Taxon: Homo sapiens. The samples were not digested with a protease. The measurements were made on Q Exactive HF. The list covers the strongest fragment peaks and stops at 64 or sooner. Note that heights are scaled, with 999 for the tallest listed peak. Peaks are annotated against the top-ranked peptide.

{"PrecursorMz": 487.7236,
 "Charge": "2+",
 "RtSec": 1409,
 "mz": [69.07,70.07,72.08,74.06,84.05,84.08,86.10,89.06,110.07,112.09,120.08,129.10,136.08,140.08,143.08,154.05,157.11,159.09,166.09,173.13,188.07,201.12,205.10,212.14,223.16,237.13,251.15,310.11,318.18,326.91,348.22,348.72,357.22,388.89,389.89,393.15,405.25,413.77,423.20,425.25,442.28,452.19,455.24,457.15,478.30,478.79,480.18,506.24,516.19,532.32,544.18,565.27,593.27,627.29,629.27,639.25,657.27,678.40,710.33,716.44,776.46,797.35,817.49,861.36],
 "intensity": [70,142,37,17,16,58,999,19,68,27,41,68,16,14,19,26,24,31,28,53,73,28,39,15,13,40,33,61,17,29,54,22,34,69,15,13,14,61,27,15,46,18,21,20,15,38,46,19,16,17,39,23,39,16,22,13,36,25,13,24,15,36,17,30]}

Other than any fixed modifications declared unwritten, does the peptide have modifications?
Yes, the peptide carries oxidation on M3.

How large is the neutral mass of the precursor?
The expression (m/z − 1.00728) × 2 evaluates to 973.433 Da.

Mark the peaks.
86.10 = imm. L/I; 110.07 = imm. H; 159.09 = imm. W; 173.13 = a2; 201.12 = b2; 205.10 = y1; 223.16 = internal HL-CO; 251.15 = internal HL; 310.11 = internal GDH; 318.18 = y2; 423.20 = internal GDHL; 455.24 = y3; 457.15 = internal M[Oxidation]GDH; 593.27 = b6-CH4SO; 627.29 = y5; 629.27 = a6; 639.25 = b6-H2O; 657.27 = b6; 710.33 = y6-CH4SO; 797.35 = y7-CH4SO; 861.36 = y7

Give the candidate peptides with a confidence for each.
- ISM[Oxidation]GDHLW, 99%

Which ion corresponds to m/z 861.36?
The ion y7 gives the peak at m/z 861.36; it corresponds to the last 7 residues (SMGDHLW), charge 1+.

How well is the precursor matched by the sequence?
A theoretical m/z of 487.7237 puts the error at -0.1 ppm.

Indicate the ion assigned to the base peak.
You are looking at imm. L/I at m/z 86.10, which corresponds to the immonium ion of leucine or isoleucine.

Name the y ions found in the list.
y1, y2, y3, y5 and y7.